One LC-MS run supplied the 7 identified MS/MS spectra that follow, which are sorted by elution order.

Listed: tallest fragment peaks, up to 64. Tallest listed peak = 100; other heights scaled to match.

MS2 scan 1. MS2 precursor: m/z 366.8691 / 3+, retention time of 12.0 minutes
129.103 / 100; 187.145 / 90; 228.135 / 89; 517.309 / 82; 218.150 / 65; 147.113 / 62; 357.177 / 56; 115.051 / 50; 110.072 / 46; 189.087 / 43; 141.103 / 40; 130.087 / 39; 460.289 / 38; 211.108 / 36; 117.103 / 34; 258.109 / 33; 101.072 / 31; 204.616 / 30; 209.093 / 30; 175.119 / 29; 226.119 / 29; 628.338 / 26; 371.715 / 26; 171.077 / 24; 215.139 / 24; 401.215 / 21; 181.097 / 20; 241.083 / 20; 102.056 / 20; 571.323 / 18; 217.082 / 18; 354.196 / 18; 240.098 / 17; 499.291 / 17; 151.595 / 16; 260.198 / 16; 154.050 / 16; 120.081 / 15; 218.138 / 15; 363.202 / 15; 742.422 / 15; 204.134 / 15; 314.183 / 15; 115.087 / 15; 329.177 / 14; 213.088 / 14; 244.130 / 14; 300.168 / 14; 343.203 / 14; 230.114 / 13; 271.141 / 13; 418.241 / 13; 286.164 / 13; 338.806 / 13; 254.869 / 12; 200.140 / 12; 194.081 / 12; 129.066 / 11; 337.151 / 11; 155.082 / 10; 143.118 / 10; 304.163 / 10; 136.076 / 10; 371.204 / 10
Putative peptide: VQEPQGK(gg)AK
Match probability: 0.99
Close rivals: none
Error: +2.3 ppm
Matched intensity: 42%
Protein match: Vitamin K epoxide reductase complex subunit 1 (VKORC1, Q9BQB6)
Residues whose order the peaks leave open: V1-Q2, P4-Q5
Ion assignments: 101.07 imm Q, 102.06 imm E, 129.10 y1-H2O, 130.09 y1-NH3, 147.11 y1, 200.14 a2, 211.11 b2-NH3, 218.15 y2, 228.14 b2, 357.18 b3, 363.20 y6-NH3^2, 371.20 int(GK(gg)A), 371.72 y6^2, 460.29 y3, 517.31 y4, 628.34 y5-NH3, 742.42 y6

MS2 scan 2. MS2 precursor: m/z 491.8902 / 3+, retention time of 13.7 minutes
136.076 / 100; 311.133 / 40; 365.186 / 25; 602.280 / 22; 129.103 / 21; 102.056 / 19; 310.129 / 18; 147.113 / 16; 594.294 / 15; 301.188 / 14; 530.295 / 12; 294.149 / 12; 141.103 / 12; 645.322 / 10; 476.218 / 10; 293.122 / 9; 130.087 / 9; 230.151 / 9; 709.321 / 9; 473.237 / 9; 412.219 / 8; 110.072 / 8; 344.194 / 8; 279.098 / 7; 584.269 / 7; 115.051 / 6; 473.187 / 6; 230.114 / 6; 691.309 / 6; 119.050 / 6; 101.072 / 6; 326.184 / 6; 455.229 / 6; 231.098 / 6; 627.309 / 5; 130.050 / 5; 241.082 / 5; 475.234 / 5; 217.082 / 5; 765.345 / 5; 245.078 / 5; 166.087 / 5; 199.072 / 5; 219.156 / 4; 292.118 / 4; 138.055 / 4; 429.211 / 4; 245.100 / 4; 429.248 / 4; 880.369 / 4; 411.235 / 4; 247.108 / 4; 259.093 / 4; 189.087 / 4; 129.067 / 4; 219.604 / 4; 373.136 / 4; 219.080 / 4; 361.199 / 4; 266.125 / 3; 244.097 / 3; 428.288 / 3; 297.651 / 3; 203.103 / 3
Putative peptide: K(gg)TEEYDTQAM(ox)K
Match probability: 0.99
Close rivals: none
Error: +2.3 ppm
Matched intensity: 69%
Protein match: Lipid scramblase CLPTM1L (CLPTM1L, Q96KA5)
Residues whose order the peaks leave open: K1-T2, T7-Q8
Ion assignments: 101.07 imm Q, 102.06 imm E, 129.10 y1-H2O, 130.09 y1-NH3, 136.08 imm Y, 147.11 y1, 189.09 int(DT-CO), 199.07 int(DT-H2O), 203.10 int(TE-CO), 217.08 int(DT), 219.08 int(AM(ox)), 230.11 int(TQ), 230.15 y2-CH4SO, 231.10 int(TE), 241.08 int(EE-H2O), 259.09 int(EE), 279.10 int(YD), 294.15 y2, 297.65 y5^2, 301.19 y3-CH4SO, 326.18 b2-H2O, 344.19 b2, 365.19 y3, 429.25 y4-CH4SO, 455.23 b3-H2O, 473.24 b3, 475.23 y4-H2O, 476.22 y4-NH3, 530.30 y5-CH4SO, 584.27 b4-H2O, 594.29 y5, 602.28 b4, 645.32 y6-CH4SO, 691.31 y6-H2O, 709.32 y6, 765.35 b5, 880.37 b6

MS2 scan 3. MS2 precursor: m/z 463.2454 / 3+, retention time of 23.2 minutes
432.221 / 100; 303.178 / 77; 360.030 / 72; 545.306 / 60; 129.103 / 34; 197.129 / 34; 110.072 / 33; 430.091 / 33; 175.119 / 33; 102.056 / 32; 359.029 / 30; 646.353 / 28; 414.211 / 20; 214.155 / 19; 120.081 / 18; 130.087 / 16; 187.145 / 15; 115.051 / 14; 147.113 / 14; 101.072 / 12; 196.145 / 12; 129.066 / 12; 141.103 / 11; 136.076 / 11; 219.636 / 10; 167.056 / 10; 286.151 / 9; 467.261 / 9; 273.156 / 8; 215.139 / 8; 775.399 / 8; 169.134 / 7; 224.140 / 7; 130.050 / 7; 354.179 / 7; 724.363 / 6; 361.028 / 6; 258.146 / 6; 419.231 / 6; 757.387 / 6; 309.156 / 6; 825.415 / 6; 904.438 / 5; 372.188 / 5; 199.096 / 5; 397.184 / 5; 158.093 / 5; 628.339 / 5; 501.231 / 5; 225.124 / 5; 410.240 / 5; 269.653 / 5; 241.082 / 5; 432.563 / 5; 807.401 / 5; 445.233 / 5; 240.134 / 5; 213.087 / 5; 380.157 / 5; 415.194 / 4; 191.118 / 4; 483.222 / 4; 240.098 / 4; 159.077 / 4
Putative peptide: QIK(gg)EETLEQR
Match probability: 0.99
Close rivals: none
Error: +2.9 ppm
Matched intensity: 56%
Protein match: U6 snRNA (guanine-N(2))-methyltransferase THUMPD2 (THUMPD2, Q9BTF0)
Residues whose order the peaks leave open: Q1-K3
Ion assignments: 101.07 a1, 102.06 imm E, 158.09 y1-NH3, 175.12 y1, 187.15 int(TL-CO), 197.13 int(TL-H2O), 214.16 a2, 215.14 int(TL), 224.14 b2-H2O, 225.12 b2-NH3, 273.16 y4^2, 286.15 y2-NH3, 303.18 y2, 354.18 int(K(gg)E-H2O), 372.19 int(K(gg)E), 414.21 y3-H2O, 415.19 y3-NH3, 432.22 y3, 467.26 b3-NH3, 483.22 int(K(gg)EE-H2O), 501.23 int(K(gg)EE), 545.31 y4, 628.34 y5-H2O, 646.35 y5, 724.36 b5-H2O, 757.39 y6-H2O, 775.40 y6, 825.42 b6-H2O, 904.44 y7

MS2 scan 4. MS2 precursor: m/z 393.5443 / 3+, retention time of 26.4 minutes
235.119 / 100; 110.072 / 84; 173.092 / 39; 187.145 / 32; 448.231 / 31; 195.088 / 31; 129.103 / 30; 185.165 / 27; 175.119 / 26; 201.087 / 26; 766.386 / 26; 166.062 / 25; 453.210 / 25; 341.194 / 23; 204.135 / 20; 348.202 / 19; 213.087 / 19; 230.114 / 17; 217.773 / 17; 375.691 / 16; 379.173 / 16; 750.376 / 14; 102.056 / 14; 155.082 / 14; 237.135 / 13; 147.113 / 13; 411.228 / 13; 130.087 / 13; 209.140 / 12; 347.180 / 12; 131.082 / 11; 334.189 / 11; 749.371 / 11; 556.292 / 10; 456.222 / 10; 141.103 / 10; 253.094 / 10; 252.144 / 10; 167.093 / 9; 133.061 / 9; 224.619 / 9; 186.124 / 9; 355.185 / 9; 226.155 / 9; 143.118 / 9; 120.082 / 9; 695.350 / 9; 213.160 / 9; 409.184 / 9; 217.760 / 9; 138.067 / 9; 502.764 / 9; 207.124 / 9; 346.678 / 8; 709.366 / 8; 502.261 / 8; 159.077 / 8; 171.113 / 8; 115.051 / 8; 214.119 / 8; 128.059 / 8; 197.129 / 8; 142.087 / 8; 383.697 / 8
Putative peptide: AEIVAK(gg)YDR
Match probability: 0.99
Close rivals: none
Error: +1.6 ppm
Matched intensity: 16%
Protein match: USP6 N-terminal-like protein (USP6NL, Q92738)
Residues whose order the peaks leave open: A1-E2, I3-V4, Y7-D8
Ion assignments: 102.06 imm E, 173.09 a2, 175.12 y1, 201.09 b2, 383.70 y5^2, 453.21 y3, 695.35 y4, 766.39 y5

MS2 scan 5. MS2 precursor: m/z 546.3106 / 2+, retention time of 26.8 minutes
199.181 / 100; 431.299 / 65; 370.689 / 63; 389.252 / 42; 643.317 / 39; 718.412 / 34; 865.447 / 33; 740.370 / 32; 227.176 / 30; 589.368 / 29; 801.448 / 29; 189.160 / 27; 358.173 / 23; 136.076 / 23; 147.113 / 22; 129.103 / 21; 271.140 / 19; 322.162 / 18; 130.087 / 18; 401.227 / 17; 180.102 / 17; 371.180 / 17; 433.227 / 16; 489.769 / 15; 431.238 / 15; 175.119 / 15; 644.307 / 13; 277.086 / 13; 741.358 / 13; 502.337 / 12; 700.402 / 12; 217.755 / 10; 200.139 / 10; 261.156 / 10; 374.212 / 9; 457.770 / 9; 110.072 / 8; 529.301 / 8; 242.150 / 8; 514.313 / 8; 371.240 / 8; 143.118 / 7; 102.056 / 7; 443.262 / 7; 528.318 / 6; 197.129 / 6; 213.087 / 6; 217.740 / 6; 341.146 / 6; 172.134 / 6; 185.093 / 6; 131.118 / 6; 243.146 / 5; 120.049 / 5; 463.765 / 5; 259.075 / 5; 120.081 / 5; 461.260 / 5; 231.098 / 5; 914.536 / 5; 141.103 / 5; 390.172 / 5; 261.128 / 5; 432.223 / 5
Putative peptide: LLM(ox)ESIK(gg)K
Match probability: 0.99
Close rivals: none
Error: +0.9 ppm
Matched intensity: 46%
Protein match: DNA-directed RNA polymerase I subunit RPA1 (POLR1A, O95602)
Residues whose order the peaks leave open: none
Ion assignments: 102.06 imm E, 129.10 y1-H2O, 130.09 y1-NH3, 147.11 y1, 199.18 a2, 227.18 b2, 371.24 y2-H2O, 374.21 b3, 389.25 y2, 390.17 int(LM(ox)E), 401.23 y6-CH4SO^2, 433.23 y6^2, 443.26 int(SIK(gg)), 457.77 y7-CH4SO^2, 489.77 y7^2, 502.34 y3, 514.31 parent-CH4SO^2, 589.37 y4, 700.40 y5-H2O, 718.41 y5, 801.45 y6-CH4SO, 865.45 y6, 914.54 y7-CH4SO

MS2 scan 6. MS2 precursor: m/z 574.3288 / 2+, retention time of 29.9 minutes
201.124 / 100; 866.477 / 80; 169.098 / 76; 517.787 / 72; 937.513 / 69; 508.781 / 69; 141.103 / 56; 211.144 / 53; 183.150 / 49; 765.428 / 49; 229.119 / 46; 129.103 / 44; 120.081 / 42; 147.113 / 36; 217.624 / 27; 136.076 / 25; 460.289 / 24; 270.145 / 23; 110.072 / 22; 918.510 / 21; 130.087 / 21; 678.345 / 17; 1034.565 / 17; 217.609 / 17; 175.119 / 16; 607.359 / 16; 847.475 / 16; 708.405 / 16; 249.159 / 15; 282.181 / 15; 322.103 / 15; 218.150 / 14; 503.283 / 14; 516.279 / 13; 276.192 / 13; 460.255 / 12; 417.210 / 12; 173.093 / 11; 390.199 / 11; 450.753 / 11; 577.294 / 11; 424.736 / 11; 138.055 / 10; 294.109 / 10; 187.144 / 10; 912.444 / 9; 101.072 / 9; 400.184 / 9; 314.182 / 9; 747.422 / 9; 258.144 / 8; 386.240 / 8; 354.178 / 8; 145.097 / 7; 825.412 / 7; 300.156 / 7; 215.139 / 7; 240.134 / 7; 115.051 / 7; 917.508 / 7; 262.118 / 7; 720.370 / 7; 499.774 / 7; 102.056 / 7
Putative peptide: LPATGTFK(gg)AK
Match probability: 0.99
Close rivals: none
Error: +2.9 ppm
Matched intensity: 68%
Protein match: Period circadian protein homolog 1 (PER1, O15534)
Residues whose order the peaks leave open: none
Ion assignments: 120.08 imm F, 129.10 y1-H2O, 130.09 y1-NH3, 141.10 int(PA-CO), 145.10 int(AT-CO), 147.11 y1, 169.10 int(PA), 173.09 int(AT), 183.15 a2, 201.12 y2-NH3, 211.14 b2, 218.15 y2, 270.15 int(PAT), 282.18 b3, 314.18 int(K(gg)A), 424.74 y7-H2O^2, 460.26 y8-H2O^2, 460.29 y3, 508.78 y9-H2O^2, 517.79 y9^2, 607.36 y4, 708.41 y5, 747.42 y6-H2O, 765.43 y6, 866.48 y7, 937.51 y8, 1034.57 y9

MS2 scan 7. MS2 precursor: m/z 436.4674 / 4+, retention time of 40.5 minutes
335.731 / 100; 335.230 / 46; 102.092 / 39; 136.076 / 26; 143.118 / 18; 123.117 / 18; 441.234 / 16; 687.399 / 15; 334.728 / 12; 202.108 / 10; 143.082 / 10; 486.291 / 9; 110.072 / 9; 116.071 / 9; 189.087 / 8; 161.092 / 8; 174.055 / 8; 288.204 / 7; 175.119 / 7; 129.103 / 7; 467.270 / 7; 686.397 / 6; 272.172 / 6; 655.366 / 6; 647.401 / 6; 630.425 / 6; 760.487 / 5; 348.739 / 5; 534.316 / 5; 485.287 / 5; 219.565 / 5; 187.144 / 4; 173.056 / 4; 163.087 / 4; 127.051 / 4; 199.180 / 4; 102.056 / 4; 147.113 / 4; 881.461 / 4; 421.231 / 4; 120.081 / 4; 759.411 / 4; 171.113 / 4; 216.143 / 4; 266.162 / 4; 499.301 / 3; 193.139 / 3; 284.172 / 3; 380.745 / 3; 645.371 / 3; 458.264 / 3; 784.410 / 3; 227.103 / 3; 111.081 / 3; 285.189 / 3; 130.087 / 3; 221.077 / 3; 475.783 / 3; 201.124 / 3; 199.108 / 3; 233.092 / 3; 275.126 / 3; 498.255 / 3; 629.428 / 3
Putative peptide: GIGDELYNPETHK(gg)R
Match probability: 0.90
Close rivals: none
Error: +1.2 ppm
Matched intensity: 18%
Protein match: Polyamine-transporting ATPase 13A3 (ATP13A3, Q9H7F0)
Residues whose order the peaks leave open: G1-I2, G3-Y7, T11-K13
Ion assignments: 102.06 imm E, 110.07 imm H, 136.08 imm Y, 143.12 a2, 171.11 b2, 175.12 y1, 441.23 y6^2, 498.26 y7^2, 655.37 y4, 784.41 y5, 881.46 y6

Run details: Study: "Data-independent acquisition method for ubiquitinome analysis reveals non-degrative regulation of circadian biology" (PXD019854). The biological source of the sample is Homo sapiens. The study develops a data-independent acquisition workflow for antibody-enriched diGly (ubiquitin remnant) peptides and applies it to TNF signaling and the circadian ubiquitinome in human cell lines. Recorded for this sample: strain: U2OS; material: cells; treatment: MG132 (proteasome inhibitor); dose: 10 µM; time: 4 h; medium: DMEM with 10% fetal bovine serum; extract: diGly (K-ε-GG) antibody enrichment; fraction: pool P2. Peptides were produced with trypsin as the protease. Instrument used: Q Exactive. Fragmentation used: HCD.